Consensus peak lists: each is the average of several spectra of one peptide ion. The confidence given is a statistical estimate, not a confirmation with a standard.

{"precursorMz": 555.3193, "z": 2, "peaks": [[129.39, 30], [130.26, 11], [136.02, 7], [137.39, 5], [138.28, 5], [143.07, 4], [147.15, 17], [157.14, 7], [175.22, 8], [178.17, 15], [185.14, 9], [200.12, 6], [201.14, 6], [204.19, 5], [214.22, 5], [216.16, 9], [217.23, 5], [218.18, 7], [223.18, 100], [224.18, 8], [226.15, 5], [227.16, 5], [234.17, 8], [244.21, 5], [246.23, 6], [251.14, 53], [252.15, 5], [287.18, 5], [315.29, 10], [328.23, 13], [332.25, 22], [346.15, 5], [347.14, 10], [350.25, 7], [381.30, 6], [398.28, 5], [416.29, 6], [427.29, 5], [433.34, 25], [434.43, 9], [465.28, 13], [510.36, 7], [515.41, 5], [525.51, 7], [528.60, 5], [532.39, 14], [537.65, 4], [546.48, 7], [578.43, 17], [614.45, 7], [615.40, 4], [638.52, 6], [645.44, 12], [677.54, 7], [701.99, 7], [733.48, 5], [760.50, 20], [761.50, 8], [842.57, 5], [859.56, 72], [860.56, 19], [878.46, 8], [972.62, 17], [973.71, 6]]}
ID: HIVDIVTNAK
Chance of being right: 99%
Lower-ranked matches: none close
Mods: none
Molecular formula: C49H84N14O15
Monoisotopic mass: 1108.6241 Da
Matched intensity: 63%
Ion assignments: y1 147.15 | y2-18 200.12 | y2 218.18 | a2 223.18 | b2 251.14 | y3-17 315.29 | y3 or b3-18 332.25 | b3 350.25 | y4-17 416.29 | y4 433.34 | y4 iso1 434.43 | b4 465.28 | y5-17 515.41 | y5 532.39 | parent-18^2 546.48 | b5 578.43 | y6 645.44 | b6 677.54 | y7 760.50 | y7 iso1 761.50 | y8-17 842.57 | y8 859.56 | y8 iso1 860.56 | y9 972.62 | y9 iso1 973.71

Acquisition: This one is from Zea mays. Which fragmentation method? HCD. Fragment m/z values are accurate only to about 0.5.